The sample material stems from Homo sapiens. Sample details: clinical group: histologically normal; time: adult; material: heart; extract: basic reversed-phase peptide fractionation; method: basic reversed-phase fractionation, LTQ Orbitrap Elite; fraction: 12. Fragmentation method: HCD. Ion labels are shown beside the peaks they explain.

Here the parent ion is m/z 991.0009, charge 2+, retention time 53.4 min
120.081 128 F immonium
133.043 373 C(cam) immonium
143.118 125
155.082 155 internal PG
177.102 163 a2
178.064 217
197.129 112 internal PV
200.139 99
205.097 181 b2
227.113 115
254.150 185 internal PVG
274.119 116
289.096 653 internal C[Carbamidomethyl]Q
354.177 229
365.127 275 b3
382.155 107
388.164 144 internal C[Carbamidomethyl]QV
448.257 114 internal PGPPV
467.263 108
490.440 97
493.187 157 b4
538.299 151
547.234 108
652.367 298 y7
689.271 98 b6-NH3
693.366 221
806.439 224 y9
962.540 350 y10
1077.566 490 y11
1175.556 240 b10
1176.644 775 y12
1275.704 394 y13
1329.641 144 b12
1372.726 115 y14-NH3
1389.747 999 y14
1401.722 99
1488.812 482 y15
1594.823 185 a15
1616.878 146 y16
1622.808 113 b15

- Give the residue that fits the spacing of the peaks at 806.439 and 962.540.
  Here the gap is 156.101, a match for arginine (R) with its residue mass of 156.101.

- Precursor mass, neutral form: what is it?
  1979.987 Da [(m/z − 1.00728) × 2].

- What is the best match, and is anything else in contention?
  GFC[Carbamidomethyl]QVNVVDRPGPPVGPVS 0.99